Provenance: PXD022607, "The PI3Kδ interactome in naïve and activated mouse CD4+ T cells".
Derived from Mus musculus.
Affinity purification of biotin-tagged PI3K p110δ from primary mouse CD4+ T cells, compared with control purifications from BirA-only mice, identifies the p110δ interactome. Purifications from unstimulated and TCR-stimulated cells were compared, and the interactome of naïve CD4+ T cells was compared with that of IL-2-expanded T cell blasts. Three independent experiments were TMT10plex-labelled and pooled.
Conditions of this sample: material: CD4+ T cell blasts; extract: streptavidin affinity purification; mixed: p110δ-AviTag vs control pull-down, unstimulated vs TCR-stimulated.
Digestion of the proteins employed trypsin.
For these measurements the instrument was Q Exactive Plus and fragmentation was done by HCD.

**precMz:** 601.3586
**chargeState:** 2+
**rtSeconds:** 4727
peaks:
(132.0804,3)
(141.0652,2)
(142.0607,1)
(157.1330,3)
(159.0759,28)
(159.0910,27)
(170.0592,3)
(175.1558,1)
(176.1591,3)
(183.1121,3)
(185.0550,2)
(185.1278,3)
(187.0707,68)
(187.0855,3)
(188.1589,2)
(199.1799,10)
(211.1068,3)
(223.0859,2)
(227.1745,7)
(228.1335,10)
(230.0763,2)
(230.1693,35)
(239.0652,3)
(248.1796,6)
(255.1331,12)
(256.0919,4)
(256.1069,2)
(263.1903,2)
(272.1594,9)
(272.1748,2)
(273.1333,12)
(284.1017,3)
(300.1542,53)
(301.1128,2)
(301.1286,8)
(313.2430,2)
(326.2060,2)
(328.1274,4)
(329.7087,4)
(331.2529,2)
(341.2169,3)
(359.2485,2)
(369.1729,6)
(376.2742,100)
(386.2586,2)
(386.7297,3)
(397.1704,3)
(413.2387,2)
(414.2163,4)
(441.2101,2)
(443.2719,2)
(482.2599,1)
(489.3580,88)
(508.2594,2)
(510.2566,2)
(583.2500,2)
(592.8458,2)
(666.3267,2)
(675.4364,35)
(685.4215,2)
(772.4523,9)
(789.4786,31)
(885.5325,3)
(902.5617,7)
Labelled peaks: 376.2742 (y1+), 489.3580 (y2+), 675.4364 (y3+), 789.4786 (y4+), 902.5617 (y5+), 187.0707 (b2+), 300.1542 (b3+), 413.2387 (b4+), 359.2485 (y1-NH3+), 772.4523 (y4-NH3+), 386.7297 (y4-NH3++), 885.5325 (y5-NH3+), 443.2719 (y5-NH3++), 510.2566 (b5-NH3+), 159.0759 (a2+), 272.1594 (a3+), 592.8458 (precursor-NH3++), 157.1330 (internal AL-CO), 185.1278 (internal AL), 199.1799 (internal LL-CO), 227.1745 (internal LL), 228.1335 (internal LN), 273.1333 (internal NW-CO), 301.1286 (internal NW), 341.2169 (internal LLN), 159.0910 (Imm-W), 230.1693 (whole tag)
Likeliest peptide: DALLNWLK[TMT6plex] (near certain, 99%)
Chemical formula: C54[13C]4H93N12[15N]O14
Theoretical neutral mass: 1200.7069 Da
Intensity explained: 84%